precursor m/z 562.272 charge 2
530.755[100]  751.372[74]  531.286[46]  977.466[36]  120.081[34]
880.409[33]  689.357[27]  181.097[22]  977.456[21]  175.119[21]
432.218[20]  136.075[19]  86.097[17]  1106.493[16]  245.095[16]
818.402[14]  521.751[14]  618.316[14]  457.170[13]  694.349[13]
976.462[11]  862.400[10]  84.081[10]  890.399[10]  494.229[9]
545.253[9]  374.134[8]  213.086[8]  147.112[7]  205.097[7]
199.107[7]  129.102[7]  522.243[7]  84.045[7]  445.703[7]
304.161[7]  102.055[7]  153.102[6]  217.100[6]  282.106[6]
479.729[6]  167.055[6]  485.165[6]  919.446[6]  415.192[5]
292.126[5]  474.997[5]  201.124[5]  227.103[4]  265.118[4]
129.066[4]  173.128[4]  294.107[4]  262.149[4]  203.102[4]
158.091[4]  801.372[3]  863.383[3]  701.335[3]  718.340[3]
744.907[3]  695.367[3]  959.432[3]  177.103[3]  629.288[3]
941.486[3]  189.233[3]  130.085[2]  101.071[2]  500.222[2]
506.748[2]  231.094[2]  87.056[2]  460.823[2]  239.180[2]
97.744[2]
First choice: FGTEAENISR
Confidence: 99%
Formula: C47H74N14O18
Explained intensity: 23%
Backbone bonds with an ion: 7 of 9
Measured neutral mass: 1122.529 Da
Residues the ladder does not order: E6-I8
What each peak is:
imm(E-H2O)	84.045
imm(L/I)	86.097
imm(N)	87.056
imm(E)	102.055
imm(F)	120.081
y1-NH3	158.091
y1	175.119
a2	177.103
b2	205.097
y2	262.149
y9-H2O++	479.729
y5	618.316
y6	689.357
y7-NH3	801.372
y7	818.402
b8	862.400
y8	919.446
y9-NH3	959.432
y9	976.462

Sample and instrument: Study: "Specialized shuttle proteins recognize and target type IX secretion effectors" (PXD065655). Sample organism: Flavobacterium johnsoniae. Experimental condition: strain: CJ1827 (streptomycin-resistant derivative of ATCC 17061); material: cell lysate; medium: Casitone Yeast Extract (CYE); extract: anti-GFP co-immunoprecipitation after DSSO cross-linking. Enzyme: trypsin. Analysis was carried out on Q Exactive Plus. Multiply charged fragments may be listed at their singly charged m/z, since the data were charge-deconvoluted.